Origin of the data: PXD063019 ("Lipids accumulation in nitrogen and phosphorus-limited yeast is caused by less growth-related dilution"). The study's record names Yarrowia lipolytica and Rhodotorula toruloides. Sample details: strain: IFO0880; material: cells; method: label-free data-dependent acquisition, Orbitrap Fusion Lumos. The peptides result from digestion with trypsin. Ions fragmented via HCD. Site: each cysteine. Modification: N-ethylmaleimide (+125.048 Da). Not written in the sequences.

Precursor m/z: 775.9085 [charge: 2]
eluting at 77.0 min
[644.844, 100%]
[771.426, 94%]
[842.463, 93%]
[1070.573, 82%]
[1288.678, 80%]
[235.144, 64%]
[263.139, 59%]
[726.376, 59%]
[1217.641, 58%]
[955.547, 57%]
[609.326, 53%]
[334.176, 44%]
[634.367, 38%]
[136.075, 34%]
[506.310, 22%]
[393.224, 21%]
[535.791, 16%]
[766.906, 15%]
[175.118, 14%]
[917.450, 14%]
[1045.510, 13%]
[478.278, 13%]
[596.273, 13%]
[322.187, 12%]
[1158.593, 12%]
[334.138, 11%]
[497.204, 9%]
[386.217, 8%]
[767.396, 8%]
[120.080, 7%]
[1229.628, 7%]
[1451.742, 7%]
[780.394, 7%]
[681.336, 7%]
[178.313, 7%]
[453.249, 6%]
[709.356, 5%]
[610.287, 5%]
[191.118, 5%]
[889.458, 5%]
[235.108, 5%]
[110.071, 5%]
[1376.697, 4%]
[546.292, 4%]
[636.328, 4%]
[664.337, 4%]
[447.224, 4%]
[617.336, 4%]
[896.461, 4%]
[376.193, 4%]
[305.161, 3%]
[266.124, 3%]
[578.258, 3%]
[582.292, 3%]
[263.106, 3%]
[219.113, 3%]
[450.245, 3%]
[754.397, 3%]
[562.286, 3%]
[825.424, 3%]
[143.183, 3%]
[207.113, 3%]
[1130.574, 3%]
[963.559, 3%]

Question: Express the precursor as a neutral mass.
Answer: Taking the proton mass 1.00728 off the m/z and then multiplying by 2 gives 1549.802 Da.

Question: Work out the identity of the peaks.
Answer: [(175.118, "y1"), (322.187, "y2"), (393.224, "y3"), (506.310, "y4"), (634.367, "y5"), (771.426, "y6"), (386.217, "y6(2+)"), (842.463, "y7"), (955.547, "y8"), (478.278, "y8(2+)"), (1070.573, "y9"), (535.791, "y9(2+)"), (1217.641, "y10"), (609.326, "y10(2+)"), (1288.678, "y11"), (644.844, "y11(2+)"), (1451.742, "y12"), (726.376, "y12(2+)"), (263.139, "b2"), (334.176, "b3"), (596.273, "b5"), (709.356, "b6"), (780.394, "b7"), (917.450, "b8"), (1045.510, "b9"), (1158.593, "b10"), (1229.628, "b11"), (1376.697, "b12"), (305.161, "y2-NH3"), (617.336, "y5-NH3"), (754.397, "y6-NH3"), (636.328, "y11-NH3(2+)"), (578.258, "b5-H2O"), (235.144, "a2"), (889.458, "a8"), (766.906, "prec-H2O(2+)"), (767.396, "prec-NH3(2+)"), (191.118, "internal AF-CO"), (207.113, "internal YA-CO"), (219.113, "internal AF"), (235.108, "internal YA"), (266.124, "internal HQ"), (334.138, "internal AFD"), (447.224, "internal AFDL"), (450.245, "internal LAHQ"), (497.204, "internal YAFD"), (110.071, "imm. H"), (120.080, "imm. F"), (136.075, "imm. Y")]

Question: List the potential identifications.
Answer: VYAFDLAHQLAFR - very strong

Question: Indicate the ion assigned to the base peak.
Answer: Identity of m/z 644.844: y11(2+) - the last 11 residues (AFDLAHQLAFR), charge 2+.

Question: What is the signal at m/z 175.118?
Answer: m/z 175.118 corresponds to y1, i.e. the last residue (R), charge 1+.

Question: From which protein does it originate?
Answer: Cytochrome b-c1 complex subunit 2, mitochondrial (FGENESH: predicted gene_17.68, A0A0K3CP13, Rhodotorula toruloides), residues 160 to 172 (shared; other genes: 2).

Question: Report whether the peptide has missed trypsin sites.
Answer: Zero.